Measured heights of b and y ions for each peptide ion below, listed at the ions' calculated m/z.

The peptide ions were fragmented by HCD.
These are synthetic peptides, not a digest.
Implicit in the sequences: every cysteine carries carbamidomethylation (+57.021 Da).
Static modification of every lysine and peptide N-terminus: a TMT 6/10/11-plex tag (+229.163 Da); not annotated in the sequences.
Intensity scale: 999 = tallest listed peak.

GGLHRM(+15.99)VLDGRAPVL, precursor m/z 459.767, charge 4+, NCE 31
132.102 611 y1
250.824 28 b5³⁺
297.682 14 b4²⁺
299.836 125 b6³⁺
328.223 14 y3
332.859 180 b7³⁺
344.213 69 b2
370.553 28 b8³⁺
375.732 83 b5²⁺
408.896 69 b9³⁺
420.751 42 y8²⁺
449.250 83 b6²⁺
457.297 55 b3
479.936 624 b11³⁺
498.784 194 b7²⁺
503.615 999 b12³⁺
535.966 194 b13³⁺
555.326 42 b8²⁺
568.989 971 b14³⁺
612.383 97 y6
612.840 180 b9²⁺
727.410 194 y7
840.494 14 y8

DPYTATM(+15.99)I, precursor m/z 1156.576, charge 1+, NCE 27
345.197 999 b1
380.185 60 y3
442.250 80 b2
451.222 40 y4
552.270 60 y5
605.313 490 b3
706.361 500 b4
777.398 769 b5
812.386 589 y7
878.446 709 b6
1025.481 300 b7

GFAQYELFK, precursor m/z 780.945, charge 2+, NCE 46
287.192 849 b1
376.276 470 y1
434.260 889 b2
505.297 729 b3
523.344 380 y2
633.356 999 b4
636.428 180 y3
765.471 90 y4
796.419 320 b5
925.462 430 b6
928.534 60 y5
1038.546 60 b7
1056.593 10 y6
1185.614 10 b8

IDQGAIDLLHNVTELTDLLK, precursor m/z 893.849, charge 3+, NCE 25
343.254 40 b1
376.276 569 y1
458.281 150 b2
489.360 300 y2
602.444 230 y3
653.372 500 b10²⁺
710.393 709 b11²⁺
714.398 40 b5
717.471 270 y4
756.435 460 y11²⁺
759.927 999 b12²⁺
810.451 290 b13²⁺
812.977 40 y12²⁺
818.518 420 y5
827.482 40 b6
869.519 160 y13²⁺
874.973 460 b14²⁺
931.515 490 b15²⁺
942.509 230 b7
982.039 190 b16²⁺
1039.552 380 b17²⁺
1055.593 100 b8
1060.645 190 y7
1096.094 400 b18²⁺
1111.633 110 y18²⁺
1152.636 300 b19²⁺
1161.693 529 y8
1168.677 310 b9
1169.147 50 y19²⁺
1260.761 190 y9
1305.736 50 b10
1374.804 290 y10
1511.863 80 y11

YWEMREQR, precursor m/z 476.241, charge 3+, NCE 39
175.119 270 y1
294.664 20 y4²⁺
303.178 430 y2
360.185 999 y5²⁺
393.234 300 b1
424.706 10 y6²⁺
432.220 140 y3
498.252 110 b5²⁺
517.745 80 y7²⁺
562.773 60 b6²⁺
579.313 200 b2
626.803 60 b7²⁺
708.355 210 b3
839.396 20 b4

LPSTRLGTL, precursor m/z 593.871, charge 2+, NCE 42
132.102 80 y1
233.150 120 y2
290.171 20 y3
343.254 999 b1
392.748 160 b5²⁺
403.255 10 y4
422.748 10 y8²⁺
440.307 30 b2
449.290 10 b6²⁺
477.800 20 b7²⁺
527.339 160 b3
528.324 80 b8²⁺
559.356 40 y5
628.387 80 b4
660.404 40 y6
747.436 60 y7
844.489 759 y8

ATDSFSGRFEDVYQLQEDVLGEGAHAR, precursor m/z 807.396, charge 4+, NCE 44
175.119 210 y1
246.156 60 y2
256.140 10 y5²⁺
301.207 70 b1
383.215 50 y3
402.255 30 b2
454.252 20 y4
511.274 170 y5
517.282 180 b3
526.272 30 b8²⁺
604.314 30 b4
640.316 30 y6
641.313 10 y12²⁺
664.328 70 b10²⁺
697.338 260 y7
721.841 999 b11²⁺
751.382 50 b5
771.375 190 b12²⁺
810.422 220 y8
838.414 30 b6
852.907 130 b13²⁺
895.436 40 b7
909.490 90 y9
916.936 160 b14²⁺
973.478 20 b15²⁺
1024.517 70 y10
1153.560 50 y11
1159.542 20 b18²⁺
1281.618 20 y12
1442.675 50 b11

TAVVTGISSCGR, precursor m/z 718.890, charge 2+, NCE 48
175.119 390 y1
232.140 140 y2
331.218 709 b1
392.171 50 y3
402.255 999 b2
479.203 50 y4
501.323 819 b3
566.235 70 y5
600.392 240 b4
701.440 120 b5
736.341 80 y7
758.461 150 b6

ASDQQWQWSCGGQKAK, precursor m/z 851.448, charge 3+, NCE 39
301.207 250 b1
376.276 390 y1
388.239 130 b2
402.789 60 y3²⁺
447.313 260 y2
466.818 30 y4²⁺
495.329 80 y5²⁺
503.266 999 b3
523.840 130 y6²⁺
603.855 120 y7²⁺
631.325 400 b4
647.371 200 y8²⁺
740.411 190 y9²⁺
759.383 749 b5
804.440 70 y10²⁺
804.571 80 y3
897.480 80 y11²⁺
932.629 30 y4
945.463 220 b6
989.651 60 y5
1025.538 40 y13²⁺
1046.672 120 y6
1053.515 30 b14²⁺
1073.521 230 b7
1089.034 20 b15²⁺
1206.703 120 y7
1259.601 40 b8
1293.735 160 y8
1479.814 70 y9
1607.873 40 y10